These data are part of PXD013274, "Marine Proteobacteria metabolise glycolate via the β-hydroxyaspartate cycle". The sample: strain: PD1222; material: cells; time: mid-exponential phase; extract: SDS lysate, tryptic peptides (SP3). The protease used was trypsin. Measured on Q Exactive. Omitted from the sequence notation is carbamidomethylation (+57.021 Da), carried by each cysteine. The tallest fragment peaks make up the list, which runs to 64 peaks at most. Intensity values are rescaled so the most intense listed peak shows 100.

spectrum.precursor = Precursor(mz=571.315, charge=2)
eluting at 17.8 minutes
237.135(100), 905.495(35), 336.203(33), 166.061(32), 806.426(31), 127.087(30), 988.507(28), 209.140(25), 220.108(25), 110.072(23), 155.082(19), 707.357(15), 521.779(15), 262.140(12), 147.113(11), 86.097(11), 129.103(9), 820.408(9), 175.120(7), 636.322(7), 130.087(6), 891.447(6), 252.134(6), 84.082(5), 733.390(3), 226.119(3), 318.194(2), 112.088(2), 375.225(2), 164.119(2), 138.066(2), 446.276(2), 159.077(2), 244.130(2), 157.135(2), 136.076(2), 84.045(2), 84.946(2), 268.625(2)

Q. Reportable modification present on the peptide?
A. The answer is no.

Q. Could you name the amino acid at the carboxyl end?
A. It is lysine (K).

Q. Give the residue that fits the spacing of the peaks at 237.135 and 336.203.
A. Difference 99.068, in line with valine (V) (residue mass 99.068).

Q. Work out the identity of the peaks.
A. 147.113 y1 +K; 262.140 y2 +D; 375.225 y3 +I; 636.322 y6 +SSS; 707.357 y7 +A; 806.426 y8 +V; 905.495 y9 +V; 521.779 y10(2+) +H; 237.135 b2 +VH; 336.203 b3 +V; 129.103 y1-H2O; 130.087 y1-NH3; 244.130 y2-H2O; 318.194 b3-H2O; 209.140 a2; 159.077 internal AS; 84.082 K-NH3 immonium; 86.097 L/I immonium; 110.072 H immonium

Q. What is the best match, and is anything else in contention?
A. VHVVASSSIDK - 99%